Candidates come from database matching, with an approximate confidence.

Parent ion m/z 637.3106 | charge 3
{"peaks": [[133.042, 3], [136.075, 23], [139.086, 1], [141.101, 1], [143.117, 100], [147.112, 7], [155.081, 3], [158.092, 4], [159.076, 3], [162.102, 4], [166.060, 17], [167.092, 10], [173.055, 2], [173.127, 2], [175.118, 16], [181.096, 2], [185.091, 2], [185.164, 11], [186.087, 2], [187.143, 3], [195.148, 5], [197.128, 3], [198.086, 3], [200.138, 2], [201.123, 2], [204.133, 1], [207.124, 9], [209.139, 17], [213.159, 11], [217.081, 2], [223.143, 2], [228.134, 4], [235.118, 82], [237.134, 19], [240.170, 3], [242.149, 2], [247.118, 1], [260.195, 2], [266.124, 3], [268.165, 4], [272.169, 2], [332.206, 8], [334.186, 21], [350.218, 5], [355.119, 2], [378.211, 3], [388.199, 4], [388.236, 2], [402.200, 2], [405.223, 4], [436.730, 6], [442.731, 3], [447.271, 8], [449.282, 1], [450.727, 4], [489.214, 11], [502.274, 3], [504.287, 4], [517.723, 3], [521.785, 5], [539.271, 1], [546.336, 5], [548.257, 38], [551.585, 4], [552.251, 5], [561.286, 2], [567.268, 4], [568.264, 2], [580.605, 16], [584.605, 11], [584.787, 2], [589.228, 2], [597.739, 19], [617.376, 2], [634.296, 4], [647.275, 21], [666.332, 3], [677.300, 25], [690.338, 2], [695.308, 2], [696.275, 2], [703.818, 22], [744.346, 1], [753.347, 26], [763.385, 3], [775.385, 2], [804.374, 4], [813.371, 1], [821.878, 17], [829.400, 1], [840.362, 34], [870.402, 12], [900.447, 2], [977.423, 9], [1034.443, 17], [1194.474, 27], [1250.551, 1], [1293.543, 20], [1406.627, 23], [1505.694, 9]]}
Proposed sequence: (cam)-IPHVIVC(cam)GHYEC(cam)GGVR [80%]
Assignments:
imm(C(cam)): 133.042
imm(Y): 136.075
a1+: 143.117
y1-NH3+: 158.092
y1+: 175.118
internal-VI-CO: 185.164
internal-PH-CO: 207.124
internal-HV-CO: 209.139
internal-VI: 213.159
internal-PH: 235.118
internal-HV: 237.134
a2+: 240.170
b2+: 268.165
internal-PHV: 334.186
internal-HVI: 350.218
internal-C(cam)GH: 355.119
b3+: 405.223
internal-PHVI: 447.271
internal-HVIV: 449.282
y8++: 489.214
b4+: 504.287
y9++: 517.723
internal-PHVIV: 546.336
y5+: 548.257
y15+++: 580.605
y10-NH3++: 589.228
y10++: 597.739
b5+: 617.376
y11++: 647.275
y6+: 677.300
y12-NH3++: 695.308
y12++: 703.818
y13-H2O++: 744.346
y13++: 753.347
y14-NH3++: 813.371
y14++: 821.878
y7+: 840.362
y15++: 870.402
y8+: 977.423
y9+: 1034.443
y10+: 1194.474
y11+: 1293.543
y12+: 1406.627
y13+: 1505.694

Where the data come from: Organism(s): Phaeodactylum tricornutum. Experimental condition: material: cells. Digested with trypsin. Data were collected on Q Exactive Plus.